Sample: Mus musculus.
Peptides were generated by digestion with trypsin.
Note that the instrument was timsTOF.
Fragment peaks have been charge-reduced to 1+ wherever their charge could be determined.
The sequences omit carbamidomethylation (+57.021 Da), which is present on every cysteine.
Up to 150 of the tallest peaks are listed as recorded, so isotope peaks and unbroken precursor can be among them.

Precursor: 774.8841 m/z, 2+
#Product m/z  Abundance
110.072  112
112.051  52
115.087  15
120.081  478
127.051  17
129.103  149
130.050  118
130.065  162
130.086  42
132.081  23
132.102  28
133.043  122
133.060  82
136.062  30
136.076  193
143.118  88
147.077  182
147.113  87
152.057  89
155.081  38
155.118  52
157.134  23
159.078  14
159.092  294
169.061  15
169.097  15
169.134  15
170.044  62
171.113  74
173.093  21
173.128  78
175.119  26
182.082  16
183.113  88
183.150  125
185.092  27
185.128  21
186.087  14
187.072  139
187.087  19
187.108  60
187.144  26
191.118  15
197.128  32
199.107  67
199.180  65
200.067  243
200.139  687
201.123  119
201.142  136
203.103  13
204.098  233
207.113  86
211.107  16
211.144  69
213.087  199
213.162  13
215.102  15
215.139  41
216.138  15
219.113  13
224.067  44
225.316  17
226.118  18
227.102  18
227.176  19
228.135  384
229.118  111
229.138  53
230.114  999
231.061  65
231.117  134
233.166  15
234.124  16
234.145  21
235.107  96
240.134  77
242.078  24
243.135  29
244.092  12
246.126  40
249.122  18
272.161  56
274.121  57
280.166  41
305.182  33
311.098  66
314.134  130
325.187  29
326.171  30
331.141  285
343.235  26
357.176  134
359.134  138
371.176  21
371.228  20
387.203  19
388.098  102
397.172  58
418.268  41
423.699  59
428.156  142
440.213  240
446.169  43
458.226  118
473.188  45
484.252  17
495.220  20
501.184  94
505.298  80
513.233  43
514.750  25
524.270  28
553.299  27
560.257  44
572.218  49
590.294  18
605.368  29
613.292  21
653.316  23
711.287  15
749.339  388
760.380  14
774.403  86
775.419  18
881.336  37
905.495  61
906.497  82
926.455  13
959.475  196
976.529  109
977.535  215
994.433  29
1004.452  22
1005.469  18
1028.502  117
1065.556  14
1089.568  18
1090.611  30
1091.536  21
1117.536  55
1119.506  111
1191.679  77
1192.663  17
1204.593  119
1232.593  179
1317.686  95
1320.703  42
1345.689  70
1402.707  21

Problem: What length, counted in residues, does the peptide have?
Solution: It contains 13 residues.

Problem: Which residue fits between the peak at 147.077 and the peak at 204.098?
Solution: Spacing 57.021 -> glycine (G), residue mass 57.021.

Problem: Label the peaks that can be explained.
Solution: Imm-F at 120.081, y1-NH3 at 130.050, Imm-C(cam) at 133.043, y1 at 147.077, y2-H2O at 186.087, y2-NH3 at 187.072, y2 at 204.098, b7++ at 423.699, b9++ at 560.257, y5 at 590.294, b6 at 749.339, b8 at 959.475, b9 at 1119.506, a10 at 1204.593, b10 at 1232.593, b12 at 1402.707

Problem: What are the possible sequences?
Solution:
- RLCFGDPLCLIGQ: 0.99

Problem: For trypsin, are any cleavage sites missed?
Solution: 1 found, after R1.

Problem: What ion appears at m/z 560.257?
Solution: The peak at m/z 560.257 is assigned to b9++, which represents the first 9 residues (RLCFGDPLC), charge 2+.